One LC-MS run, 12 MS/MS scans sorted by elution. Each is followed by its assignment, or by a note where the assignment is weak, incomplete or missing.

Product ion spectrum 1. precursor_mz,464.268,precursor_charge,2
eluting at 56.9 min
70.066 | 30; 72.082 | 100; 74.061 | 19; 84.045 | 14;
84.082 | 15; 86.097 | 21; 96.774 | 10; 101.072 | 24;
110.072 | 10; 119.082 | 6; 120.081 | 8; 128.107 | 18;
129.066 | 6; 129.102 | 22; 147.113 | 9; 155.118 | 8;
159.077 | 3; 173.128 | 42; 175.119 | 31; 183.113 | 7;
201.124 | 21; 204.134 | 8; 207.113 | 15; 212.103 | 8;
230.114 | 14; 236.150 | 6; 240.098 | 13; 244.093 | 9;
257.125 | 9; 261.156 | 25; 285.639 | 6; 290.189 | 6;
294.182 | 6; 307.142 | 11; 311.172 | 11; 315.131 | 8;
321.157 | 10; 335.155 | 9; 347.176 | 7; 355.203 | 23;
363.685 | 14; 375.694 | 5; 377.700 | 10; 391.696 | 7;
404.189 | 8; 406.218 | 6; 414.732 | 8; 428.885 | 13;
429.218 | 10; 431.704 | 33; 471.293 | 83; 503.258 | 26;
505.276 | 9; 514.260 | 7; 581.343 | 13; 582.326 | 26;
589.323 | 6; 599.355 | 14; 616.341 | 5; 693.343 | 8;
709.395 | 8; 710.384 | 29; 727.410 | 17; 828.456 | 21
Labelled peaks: y1 (147.113), y2 (204.134), y3 (261.156), y5 (471.293), y5++ (236.150), y6 (599.355), y7 (727.410), y8 (828.456), y8++ (414.732), b2 (201.124), y1-H2O (129.102), y6-NH3 (582.326), y7-NH3 (710.384), y8-NH3++ (406.218), b2-H2O (183.113), b3-H2O (311.172), a2 (173.128), internal TQ-H2O (212.103), internal TQ (230.114), internal QQ (257.125), immonium P (70.066), immonium V (72.082), immonium T (74.061), immonium Q-NH3 (84.045), immonium K-NH3 (84.082), immonium L/I (86.097), immonium Q (101.072)
Peptide matches:
#1 VTQQPLGGK	0.99
PTMs: none
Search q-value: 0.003

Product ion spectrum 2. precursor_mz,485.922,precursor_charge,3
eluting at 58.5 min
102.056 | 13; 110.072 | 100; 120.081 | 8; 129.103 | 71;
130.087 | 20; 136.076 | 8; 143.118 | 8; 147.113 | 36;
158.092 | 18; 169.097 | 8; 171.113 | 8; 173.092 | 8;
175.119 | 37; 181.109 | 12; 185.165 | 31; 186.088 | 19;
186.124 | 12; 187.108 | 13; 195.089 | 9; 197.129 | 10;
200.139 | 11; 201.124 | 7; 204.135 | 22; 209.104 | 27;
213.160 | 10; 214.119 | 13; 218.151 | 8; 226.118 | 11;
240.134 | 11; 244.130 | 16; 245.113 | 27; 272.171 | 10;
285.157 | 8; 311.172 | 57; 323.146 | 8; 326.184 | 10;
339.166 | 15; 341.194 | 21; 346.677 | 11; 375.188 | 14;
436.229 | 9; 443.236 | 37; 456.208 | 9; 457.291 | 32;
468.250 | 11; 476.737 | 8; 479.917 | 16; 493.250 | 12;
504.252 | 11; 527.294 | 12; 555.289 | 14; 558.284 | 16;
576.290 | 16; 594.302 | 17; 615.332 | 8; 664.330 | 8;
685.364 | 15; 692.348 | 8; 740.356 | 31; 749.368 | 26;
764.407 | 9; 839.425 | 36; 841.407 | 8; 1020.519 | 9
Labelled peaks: y1 (147.113), y2 (204.135), y3 (341.194), y5 (555.289), y6 (692.348), y6++ (346.677), y7 (749.368), y7++ (375.188), y10 (1020.519), b2 (209.104), b3 (323.146), b4 (436.229), b5 (493.250), b6 (594.302), b8 (764.407), b11++ (558.284), y1-H2O (129.103), y1-NH3 (130.087), y2-H2O (186.124), y2-NH3 (187.108), b6-H2O (576.290), a2 (181.109), p-H2O+++ (479.917), internal NIG (285.157), immonium H (110.072)
Peptide matches:
#1 HANIGTIGHVDHGK	0.99
PTMs: none
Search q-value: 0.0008

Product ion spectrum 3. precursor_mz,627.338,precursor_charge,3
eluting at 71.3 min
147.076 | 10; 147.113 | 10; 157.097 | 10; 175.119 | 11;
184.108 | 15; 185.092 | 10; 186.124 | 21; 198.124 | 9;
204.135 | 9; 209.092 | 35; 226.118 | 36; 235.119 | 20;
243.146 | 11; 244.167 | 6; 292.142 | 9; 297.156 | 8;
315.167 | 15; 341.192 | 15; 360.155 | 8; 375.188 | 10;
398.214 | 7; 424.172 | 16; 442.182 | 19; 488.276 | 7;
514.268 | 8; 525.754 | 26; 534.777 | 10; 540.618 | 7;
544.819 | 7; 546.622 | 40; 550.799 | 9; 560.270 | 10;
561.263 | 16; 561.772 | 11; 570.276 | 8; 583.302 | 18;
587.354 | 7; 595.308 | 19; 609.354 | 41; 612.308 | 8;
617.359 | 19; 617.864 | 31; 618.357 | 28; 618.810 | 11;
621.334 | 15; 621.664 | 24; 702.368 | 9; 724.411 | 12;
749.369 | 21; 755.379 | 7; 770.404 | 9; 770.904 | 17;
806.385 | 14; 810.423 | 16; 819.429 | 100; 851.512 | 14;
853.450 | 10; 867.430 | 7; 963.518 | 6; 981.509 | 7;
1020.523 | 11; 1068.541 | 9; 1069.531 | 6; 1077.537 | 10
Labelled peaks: y1 (147.113), y2 (204.135), y3 (341.192), y5 (612.308), y6 (749.369), y6++ (375.188), y7 (806.385), y9 (1020.523), y10 (1077.537), y13++ (702.368), y14++ (770.904), y14+++ (514.268), y15++ (819.429), y15+++ (546.622), b2 (243.146), b14++ (770.404), b16++ (867.430), y2-H2O (186.124), y15-H2O++ (810.423), b2-NH3 (226.118), p-H2O+++ (621.334), p-NH3+++ (621.664)
Peptide matches:
#1 NKPHVNIGTIGHVD(+57.02)HGK	0.45
#2 NKPHVNIGTIGHVDH(+57.02)GK	0.20
#3 NKPHVNIGTIGH(+57.02)VDHGK	0.05
#4 anything else	0.30
These differ only in where the modification sits.

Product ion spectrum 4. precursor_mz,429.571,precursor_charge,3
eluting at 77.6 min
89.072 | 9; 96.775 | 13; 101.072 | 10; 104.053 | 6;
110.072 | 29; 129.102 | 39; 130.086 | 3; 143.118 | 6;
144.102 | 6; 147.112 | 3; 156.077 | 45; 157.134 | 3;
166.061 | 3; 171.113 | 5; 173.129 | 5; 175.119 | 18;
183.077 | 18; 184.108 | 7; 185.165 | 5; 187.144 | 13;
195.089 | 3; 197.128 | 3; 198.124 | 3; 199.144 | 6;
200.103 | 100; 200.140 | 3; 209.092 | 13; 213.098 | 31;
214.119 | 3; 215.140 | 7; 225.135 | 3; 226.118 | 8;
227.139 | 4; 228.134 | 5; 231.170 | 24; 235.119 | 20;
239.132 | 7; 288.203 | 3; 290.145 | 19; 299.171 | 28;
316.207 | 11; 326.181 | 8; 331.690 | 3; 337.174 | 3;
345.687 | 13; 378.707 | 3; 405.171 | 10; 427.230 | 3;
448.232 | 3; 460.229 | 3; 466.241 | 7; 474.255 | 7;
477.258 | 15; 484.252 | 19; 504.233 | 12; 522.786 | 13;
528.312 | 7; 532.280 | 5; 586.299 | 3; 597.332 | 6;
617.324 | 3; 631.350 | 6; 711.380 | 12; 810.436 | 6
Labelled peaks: y1 (156.077), y2 (213.098), y3 (326.181), y4 (427.230), y4++ (214.119), y5 (484.252), y6 (597.332), y6++ (299.171), y7 (711.380), y8 (810.436), y9++ (474.255), y10++ (522.786), b4 (477.258), b4++ (239.132), b6++ (345.687), y2-H2O (195.089), y5-H2O (466.241), b2-H2O (225.135), b2-NH3 (226.118), b4-NH3 (460.229), b6-NH3++ (337.174), internal PHVN (448.232), immonium H (110.072)
Peptide matches:
#1 NKPHVNIGTIGH	0.99
PTMs: none
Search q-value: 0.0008

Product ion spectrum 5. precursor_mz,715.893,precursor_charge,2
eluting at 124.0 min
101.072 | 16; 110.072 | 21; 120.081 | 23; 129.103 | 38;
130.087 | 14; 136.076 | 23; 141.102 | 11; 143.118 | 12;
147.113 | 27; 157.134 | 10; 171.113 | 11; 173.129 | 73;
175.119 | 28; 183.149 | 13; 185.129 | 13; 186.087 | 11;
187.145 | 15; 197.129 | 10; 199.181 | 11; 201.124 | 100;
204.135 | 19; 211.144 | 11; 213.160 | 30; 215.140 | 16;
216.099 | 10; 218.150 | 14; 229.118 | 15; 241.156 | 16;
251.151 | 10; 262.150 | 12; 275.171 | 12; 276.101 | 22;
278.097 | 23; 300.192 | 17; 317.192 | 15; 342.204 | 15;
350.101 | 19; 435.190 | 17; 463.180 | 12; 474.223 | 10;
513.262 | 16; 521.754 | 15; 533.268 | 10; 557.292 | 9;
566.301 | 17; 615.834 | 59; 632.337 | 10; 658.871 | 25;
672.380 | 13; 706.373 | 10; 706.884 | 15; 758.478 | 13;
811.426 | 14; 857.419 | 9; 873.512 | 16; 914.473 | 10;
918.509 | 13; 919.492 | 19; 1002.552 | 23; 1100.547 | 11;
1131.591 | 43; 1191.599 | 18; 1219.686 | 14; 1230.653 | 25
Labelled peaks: y1 (147.113), y2 (218.150), y6 (758.478), y7 (873.512), y8 (1002.552), y9 (1131.591), y9++ (566.301), y10 (1230.653), y10++ (615.834), y11++ (672.380), b2 (201.124), b3 (300.192), b9 (1100.547), y1-H2O (129.103), y1-NH3 (130.087), y9-H2O++ (557.292), a2 (173.129), p-H2O++ (706.884), internal LA-CO (157.134), internal LA (185.129), internal LV (213.160), internal VE (229.118), internal LVE (342.204)
Peptide matches:
#1 SLVEEDKLE(+57.02)LAK	0.45
#2 SLVEEDK(+57.02)LELAK	0.30
#3 anything else	0.25
These differ only in where the modification sits.

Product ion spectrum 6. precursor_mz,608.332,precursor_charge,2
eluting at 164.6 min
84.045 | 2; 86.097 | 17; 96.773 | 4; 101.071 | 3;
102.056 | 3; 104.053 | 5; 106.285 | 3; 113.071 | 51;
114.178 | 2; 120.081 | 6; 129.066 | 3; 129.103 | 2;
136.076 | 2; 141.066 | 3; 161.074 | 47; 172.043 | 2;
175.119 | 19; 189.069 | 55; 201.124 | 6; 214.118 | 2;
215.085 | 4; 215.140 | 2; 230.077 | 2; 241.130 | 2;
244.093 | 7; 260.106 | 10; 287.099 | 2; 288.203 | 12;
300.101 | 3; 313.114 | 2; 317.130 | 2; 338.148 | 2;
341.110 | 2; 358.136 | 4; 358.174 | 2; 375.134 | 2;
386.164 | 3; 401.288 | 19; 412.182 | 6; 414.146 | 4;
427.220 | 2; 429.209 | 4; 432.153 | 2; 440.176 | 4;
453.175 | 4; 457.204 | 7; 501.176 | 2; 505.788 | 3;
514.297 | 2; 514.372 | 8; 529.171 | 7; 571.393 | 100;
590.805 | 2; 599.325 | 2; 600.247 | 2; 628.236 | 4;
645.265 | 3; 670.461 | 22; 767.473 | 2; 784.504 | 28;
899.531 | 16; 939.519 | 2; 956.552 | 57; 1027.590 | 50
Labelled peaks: y1 (175.119), y2 (288.203), y3 (401.288), y4 (514.372), y5 (571.393), y6 (670.461), y7 (784.504), y8 (899.531), y9 (956.552), y10 (1027.590), y10++ (514.297), b2 (189.069), b3 (260.106), b4 (317.130), b5 (432.153), b7 (645.265), y7-NH3 (767.473), y9-NH3 (939.519), y10-NH3++ (505.788), b5-H2O (414.146), b6-NH3 (529.171), b7-NH3 (628.236), a2 (161.074), p-H2O++ (599.325), internal AG-CO (101.071), internal AG (129.066), internal NV (214.118), internal DN (230.077), internal AGD (244.093), internal GDN (287.099), internal AGDN (358.136), internal MAGD (375.134), internal GDNV (386.164), immonium L/I (86.097), immonium M (104.053)
Peptide matches:
#1 GMAGDNVGLLLR	0.99
PTMs: none
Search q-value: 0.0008

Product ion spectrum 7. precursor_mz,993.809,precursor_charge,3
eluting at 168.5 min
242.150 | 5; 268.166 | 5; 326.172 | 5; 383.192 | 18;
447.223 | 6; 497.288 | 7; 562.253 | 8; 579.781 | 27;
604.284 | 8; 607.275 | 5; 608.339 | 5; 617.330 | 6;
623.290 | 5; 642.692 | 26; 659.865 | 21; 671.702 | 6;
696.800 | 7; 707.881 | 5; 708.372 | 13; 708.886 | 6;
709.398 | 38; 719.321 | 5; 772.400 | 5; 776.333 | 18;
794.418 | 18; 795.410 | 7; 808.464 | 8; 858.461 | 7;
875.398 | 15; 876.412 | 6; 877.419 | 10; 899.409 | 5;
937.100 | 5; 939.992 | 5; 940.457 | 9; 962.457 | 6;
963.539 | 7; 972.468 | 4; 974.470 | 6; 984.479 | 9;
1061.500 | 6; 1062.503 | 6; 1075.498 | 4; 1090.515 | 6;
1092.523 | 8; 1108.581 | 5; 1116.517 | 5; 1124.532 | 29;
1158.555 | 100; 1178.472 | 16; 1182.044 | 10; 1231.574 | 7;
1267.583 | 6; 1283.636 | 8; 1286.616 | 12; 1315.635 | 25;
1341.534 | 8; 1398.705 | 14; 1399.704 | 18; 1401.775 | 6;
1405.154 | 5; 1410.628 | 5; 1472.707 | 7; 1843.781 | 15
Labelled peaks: y4 (604.284), y6 (776.333), y7 (875.398), y8 (974.470), y9 (1061.500), y10 (1158.555), y10++ (579.781), y11 (1286.616), y12 (1399.704), y20++ (1124.532), y21++ (1182.044), y22++ (1231.574), y25++ (1405.154), y25+++ (937.100), b4 (447.223), b6 (617.330), p-CH4SO+++ (972.468), internal DPL (326.172), internal AVDP (383.192), y9 iso1 (1062.503)
Peptide matches:
#1 GIYP(+15.99)AVDPLDSTSTM(+15.99)LQPSVVGDEHYR	0.55
#2 GIYP(+15.99)AVDP(+15.99)LDSTSTMLQPSVVGDEHYR	0.05
#3 anything else	0.40
These differ only in where the modification sits.

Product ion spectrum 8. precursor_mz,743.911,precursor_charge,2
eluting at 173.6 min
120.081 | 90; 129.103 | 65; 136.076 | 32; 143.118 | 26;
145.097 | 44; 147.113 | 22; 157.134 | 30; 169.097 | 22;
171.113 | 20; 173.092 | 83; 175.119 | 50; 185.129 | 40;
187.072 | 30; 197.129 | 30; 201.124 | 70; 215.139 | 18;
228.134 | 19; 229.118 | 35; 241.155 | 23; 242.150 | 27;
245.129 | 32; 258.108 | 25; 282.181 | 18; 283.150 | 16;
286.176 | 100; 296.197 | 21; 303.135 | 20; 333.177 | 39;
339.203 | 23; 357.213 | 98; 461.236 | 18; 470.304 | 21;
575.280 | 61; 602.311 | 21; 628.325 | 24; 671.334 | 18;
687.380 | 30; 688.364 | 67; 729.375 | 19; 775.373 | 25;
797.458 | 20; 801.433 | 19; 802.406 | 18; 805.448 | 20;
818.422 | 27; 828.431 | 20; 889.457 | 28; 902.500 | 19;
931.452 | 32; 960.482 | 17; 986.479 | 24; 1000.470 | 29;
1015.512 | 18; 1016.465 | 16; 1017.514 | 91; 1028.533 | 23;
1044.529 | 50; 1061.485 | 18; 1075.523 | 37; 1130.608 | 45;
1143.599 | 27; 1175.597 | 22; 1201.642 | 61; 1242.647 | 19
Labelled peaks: y3 (333.177), y4 (461.236), y5 (575.280), y6 (688.364), y8 (902.500), y9 (1017.514), y10 (1130.608), y11 (1201.642), b2 (173.092), b3 (286.176), b4 (357.213), y2-H2O (187.072), y6-NH3 (671.334), b4-H2O (339.203), a2 (145.097)
Peptide matches:
#1 TAIAIDTIINQKGE	0.50
#2 TAIAIDTILNQKGE	0.50
The I/L forms fit the peaks equally well.

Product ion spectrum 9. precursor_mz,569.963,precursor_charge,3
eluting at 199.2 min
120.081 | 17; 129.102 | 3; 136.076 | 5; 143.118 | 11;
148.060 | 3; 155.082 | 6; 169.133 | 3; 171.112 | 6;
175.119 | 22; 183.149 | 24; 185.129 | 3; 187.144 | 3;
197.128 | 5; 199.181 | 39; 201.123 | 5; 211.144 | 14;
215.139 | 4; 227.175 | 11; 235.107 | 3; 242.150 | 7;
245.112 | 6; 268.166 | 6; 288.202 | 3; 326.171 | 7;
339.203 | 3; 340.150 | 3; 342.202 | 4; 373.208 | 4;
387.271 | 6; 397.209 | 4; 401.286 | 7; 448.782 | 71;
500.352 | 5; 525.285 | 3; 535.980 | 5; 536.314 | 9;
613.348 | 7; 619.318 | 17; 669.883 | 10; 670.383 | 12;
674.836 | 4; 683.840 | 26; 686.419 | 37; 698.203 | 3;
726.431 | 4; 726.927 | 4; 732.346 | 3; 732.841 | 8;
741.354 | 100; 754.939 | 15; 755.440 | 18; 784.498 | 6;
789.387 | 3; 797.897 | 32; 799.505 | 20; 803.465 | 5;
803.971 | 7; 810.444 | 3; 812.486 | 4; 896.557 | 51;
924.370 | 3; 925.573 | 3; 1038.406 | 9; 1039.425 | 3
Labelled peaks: y1 (175.119), y2 (288.202), y3 (401.286), y7 (784.498), y10++ (525.285), y12++ (619.318), y13++ (683.840), y14++ (741.354), y15++ (797.897), b2 (227.175), b3 (342.202), b9 (924.370), b10 (1038.406), y13-H2O++ (674.836), y14-H2O++ (732.346), y14-NH3++ (732.841), y15-NH3++ (789.387), a2 (199.181)
Peptide matches:
#1 LLDEGMAGDNVGLLLR, carrying a sodium ion in place of a proton (+21.982 Da) at an undetermined site	0.90

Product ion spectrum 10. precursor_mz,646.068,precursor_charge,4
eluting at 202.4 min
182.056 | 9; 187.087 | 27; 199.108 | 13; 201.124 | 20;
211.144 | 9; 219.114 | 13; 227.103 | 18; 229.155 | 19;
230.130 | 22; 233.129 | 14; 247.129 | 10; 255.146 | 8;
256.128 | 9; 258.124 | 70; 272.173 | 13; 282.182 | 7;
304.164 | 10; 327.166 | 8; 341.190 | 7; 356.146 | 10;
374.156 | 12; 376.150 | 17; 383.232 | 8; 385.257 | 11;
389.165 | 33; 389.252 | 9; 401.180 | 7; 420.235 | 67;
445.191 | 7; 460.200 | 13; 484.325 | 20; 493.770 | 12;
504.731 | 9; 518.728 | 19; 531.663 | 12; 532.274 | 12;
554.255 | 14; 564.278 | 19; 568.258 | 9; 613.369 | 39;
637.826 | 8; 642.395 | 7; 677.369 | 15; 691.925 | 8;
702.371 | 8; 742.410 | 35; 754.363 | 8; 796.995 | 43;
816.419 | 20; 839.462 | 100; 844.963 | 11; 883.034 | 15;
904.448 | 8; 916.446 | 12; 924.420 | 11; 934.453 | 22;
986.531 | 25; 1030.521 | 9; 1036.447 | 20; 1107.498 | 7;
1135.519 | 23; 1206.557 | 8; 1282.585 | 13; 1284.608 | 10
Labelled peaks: y2 (272.173), y3 (385.257), y4 (484.325), y5 (613.369), y6 (742.410), y7 (839.462), y7++ (420.235), y8 (986.531), y8++ (493.770), b2 (258.124), b3 (389.165), b4 (460.200), y2-NH3 (255.146), a2 (230.130), internal PE-CO (199.108), internal LP (211.144), internal PE (227.103), internal PEE (356.146)
Peptide matches:
#1 AWMAPADQPHENFVFPEEVLPR as its M+1 isotope	0.90
PTMs: none
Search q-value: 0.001

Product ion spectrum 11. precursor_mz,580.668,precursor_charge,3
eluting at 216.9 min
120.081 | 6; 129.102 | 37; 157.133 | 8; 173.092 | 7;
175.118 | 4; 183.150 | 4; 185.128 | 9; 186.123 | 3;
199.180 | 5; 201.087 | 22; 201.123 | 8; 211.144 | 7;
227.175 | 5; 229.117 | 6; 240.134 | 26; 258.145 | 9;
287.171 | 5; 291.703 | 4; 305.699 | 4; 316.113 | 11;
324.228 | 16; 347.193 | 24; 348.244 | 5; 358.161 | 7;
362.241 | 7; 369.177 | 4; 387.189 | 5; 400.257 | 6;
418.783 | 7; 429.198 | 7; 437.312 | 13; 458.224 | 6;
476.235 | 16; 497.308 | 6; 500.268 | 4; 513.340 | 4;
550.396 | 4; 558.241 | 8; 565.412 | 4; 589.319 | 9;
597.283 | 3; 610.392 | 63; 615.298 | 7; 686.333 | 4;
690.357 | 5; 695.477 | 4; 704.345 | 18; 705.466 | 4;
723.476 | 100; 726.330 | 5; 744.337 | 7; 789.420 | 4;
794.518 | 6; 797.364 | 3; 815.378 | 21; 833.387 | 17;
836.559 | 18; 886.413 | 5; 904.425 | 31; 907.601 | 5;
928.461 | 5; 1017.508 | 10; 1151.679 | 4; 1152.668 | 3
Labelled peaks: y3 (347.193), y4 (476.235), y5 (589.319), y6 (704.345), y7 (833.387), y8 (904.425), y9 (1017.508), b3 (287.171), b5 (497.308), b6 (610.392), b6++ (305.699), b7 (723.476), b7++ (362.241), b8 (836.559), b8++ (418.783), b9 (907.601), y2-H2O (201.087), y4-H2O (458.224), y6-H2O (686.333), y7-H2O (815.378), y8-H2O (886.413), b7-H2O (705.466), a7 (695.477), internal IA-CO (157.133), internal PL-CO (183.150), internal IA (185.128), internal GK (186.123), internal LL-CO (199.180), internal DI-CO (201.123), internal PL (211.144), internal LL (227.175), internal DI (229.117), internal EK-H2O (240.134), internal EK (258.145), internal AED (316.113), internal PLL (324.228), internal EDI (358.161), internal EKE-H2O (369.177), internal EKE (387.189), internal IAED (429.198), internal PLLI (437.312), internal IEKE (500.268), internal PLLII (550.396)
Peptide matches:
#1 TGKPLLIIAEDIEKEA	0.99
PTMs: none
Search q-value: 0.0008

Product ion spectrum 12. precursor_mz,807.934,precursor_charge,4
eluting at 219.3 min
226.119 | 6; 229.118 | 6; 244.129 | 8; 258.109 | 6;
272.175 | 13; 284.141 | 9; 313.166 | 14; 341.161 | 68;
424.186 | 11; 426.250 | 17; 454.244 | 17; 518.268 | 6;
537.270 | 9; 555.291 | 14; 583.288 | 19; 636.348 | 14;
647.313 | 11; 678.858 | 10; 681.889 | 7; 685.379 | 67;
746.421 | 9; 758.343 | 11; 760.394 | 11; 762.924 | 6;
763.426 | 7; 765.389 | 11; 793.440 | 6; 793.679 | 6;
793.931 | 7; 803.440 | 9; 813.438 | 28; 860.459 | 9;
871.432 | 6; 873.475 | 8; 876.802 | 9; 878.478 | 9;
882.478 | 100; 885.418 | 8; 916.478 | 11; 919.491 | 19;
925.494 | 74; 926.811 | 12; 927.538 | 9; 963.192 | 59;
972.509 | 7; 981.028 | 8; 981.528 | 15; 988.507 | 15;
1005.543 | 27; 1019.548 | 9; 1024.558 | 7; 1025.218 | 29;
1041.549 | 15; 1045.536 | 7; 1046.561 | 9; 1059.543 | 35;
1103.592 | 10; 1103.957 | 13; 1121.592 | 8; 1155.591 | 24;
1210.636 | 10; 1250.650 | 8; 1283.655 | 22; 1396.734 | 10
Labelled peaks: y5 (685.379), y6 (813.438), y8 (1041.549), y9 (1155.591), y10 (1283.655), y11 (1396.734), y12++ (762.924), y17++ (1005.543), y20+++ (760.394), y23+++ (882.478), y24+++ (925.494), y25+++ (963.192), y26+++ (1025.218), b3 (341.161), b4 (454.244), b5 (583.288), b10 (1103.592), b17++ (916.478), a3 (313.166), a4 (426.250), a5 (555.291), internal QP (226.119), internal LD (229.118), internal DK (244.129), internal PW (284.141), internal PLRGPN(+0.98) (636.348), y12++ iso1 (763.426)
Peptide matches:
#1 GPWLEPLRGPN(+0.98)GLSLDKLQNDIQPWQVR as its M+1 isotope	0.85
#2 anything else	0.15
PTMs: deamidation on N11

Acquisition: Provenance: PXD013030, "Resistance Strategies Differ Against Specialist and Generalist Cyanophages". Recorded for this sample: organism: Synechococcus; treatment: cyanophage infection. Digestion protease: trypsin. The spectra come from Q Exactive, and fragmentation was by HCD.